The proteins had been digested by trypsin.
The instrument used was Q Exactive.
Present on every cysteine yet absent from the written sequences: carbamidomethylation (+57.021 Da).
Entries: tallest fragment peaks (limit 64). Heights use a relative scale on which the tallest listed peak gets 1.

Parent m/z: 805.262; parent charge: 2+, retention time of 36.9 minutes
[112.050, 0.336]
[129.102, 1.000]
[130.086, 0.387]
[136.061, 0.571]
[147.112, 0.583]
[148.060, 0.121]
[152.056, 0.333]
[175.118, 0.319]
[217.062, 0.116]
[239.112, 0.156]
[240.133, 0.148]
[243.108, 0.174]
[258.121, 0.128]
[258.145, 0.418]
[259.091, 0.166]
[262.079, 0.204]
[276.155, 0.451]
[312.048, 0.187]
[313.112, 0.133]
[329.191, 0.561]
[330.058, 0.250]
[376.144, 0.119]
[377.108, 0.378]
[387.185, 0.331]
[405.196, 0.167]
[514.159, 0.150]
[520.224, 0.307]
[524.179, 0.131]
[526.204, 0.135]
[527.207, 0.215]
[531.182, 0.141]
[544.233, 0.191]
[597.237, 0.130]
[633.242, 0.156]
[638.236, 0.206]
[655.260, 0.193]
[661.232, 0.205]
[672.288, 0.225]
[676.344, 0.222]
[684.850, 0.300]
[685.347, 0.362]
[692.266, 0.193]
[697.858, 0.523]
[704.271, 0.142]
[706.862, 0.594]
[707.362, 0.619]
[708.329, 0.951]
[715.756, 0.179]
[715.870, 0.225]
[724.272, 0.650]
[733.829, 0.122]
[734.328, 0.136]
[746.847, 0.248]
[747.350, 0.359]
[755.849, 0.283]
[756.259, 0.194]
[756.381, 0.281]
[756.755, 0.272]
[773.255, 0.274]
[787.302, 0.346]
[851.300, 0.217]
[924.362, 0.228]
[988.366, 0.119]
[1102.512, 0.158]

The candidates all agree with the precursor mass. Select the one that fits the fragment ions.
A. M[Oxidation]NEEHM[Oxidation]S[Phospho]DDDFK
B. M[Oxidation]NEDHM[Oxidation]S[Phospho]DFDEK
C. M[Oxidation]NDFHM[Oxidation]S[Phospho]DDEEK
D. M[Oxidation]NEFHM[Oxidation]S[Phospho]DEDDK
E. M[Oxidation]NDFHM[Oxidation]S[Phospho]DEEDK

C

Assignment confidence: 99%
Matched peaks: 129.10 is y1-H2O; 147.11 is y1; 276.16 is y2; 258.15 is y2-H2O; 130.09 is y1-NH3; 377.11 is b3; 387.19 is y3-H2O; 520.22 is y4; 773.26 is prec-CH4SO++; 851.30 is y7-H3PO4; 661.23 is b5; 405.20 is y3; 633.24 is a5; 704.27 is y6-H3PO4; 313.11 is b3-CH4SO; 524.18 is b4; 597.24 is b5-CH4SO; 988.37 is y8-H3PO4